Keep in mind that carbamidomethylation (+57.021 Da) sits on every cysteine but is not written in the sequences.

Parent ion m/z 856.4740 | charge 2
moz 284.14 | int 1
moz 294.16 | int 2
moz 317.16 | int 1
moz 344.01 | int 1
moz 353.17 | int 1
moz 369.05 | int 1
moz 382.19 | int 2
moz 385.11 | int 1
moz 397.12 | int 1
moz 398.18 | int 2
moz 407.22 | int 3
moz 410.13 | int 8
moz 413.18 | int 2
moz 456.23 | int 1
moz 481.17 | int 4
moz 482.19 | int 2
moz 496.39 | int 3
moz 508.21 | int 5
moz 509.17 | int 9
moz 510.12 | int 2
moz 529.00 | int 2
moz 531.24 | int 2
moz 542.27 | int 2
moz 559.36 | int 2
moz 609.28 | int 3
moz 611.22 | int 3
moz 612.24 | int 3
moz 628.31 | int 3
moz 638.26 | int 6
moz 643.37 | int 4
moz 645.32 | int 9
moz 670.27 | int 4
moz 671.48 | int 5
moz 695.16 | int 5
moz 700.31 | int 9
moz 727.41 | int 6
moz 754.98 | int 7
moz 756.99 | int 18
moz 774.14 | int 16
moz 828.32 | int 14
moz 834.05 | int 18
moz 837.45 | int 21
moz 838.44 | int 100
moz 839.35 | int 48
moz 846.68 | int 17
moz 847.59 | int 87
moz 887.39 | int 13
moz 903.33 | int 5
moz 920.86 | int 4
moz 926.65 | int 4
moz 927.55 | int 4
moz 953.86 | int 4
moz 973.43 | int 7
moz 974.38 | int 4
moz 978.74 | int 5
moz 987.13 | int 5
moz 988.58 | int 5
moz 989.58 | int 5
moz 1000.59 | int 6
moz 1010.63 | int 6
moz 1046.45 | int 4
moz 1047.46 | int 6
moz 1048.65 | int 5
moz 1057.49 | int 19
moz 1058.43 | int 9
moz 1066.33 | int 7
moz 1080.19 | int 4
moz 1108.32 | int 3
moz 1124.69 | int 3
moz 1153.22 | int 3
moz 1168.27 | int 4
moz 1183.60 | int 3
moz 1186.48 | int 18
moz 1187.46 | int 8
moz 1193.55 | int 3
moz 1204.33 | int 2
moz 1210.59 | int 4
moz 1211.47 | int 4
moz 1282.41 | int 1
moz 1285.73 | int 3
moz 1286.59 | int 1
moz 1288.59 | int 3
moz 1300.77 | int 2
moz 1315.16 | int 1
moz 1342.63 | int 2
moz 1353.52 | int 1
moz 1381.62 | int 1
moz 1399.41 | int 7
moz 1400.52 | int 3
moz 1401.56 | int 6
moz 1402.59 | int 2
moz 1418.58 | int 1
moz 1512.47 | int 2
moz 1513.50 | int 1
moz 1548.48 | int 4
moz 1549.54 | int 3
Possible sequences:
  QALGGVEGILEHTLFK (prob. 99%)
Mods: none | Formula: C78H126N20O23 | Monoisotopic mass: 1710.9305 Da | Matched intensity: 37% | Bond coverage: 10 of 15 | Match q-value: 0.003 | Neutral mass: 1710.933 Da | Order taken from the database: Q1-A2, V6-E7, H12-T13, F15-K16
What each peak is: {"y2+": 294.16, "y3+": 407.22, "y5+": 645.32, "y6+": 774.14, "y7+": 887.39, "y8+": 1000.59, "y9+": 1057.49, "y11+": 1285.73, "y11++": 643.37, "y13++": 700.31, "y14++": 756.99, "y5-NH3+": 628.31, "b5-NH3+": 410.13, "b6-NH3+": 509.17, "b7-NH3+": 638.26, "b8-NH3+": 695.16, "b13-NH3+": 1288.59, "b14-NH3+": 1401.56, "y10+ or b12-H2O+": 1186.48, "precursor-H2O++": 847.59, "b6-NH3+ iso1": 510.12, "y9+ iso1": 1058.43, "y11+ iso1": 1286.59, "b14-NH3+ iso1": 1402.59}

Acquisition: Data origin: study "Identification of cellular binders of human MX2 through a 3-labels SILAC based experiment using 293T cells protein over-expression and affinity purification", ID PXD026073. Sample: Homo sapiens. Conditions of this sample: strain: 293T; material: cell lysate; extract: streptavidin affinity purification. For digestion, trypsin was used. Data acquired on LTQ Orbitrap Velos. Fragment masses are of low resolution, good to about 0.5 m/z.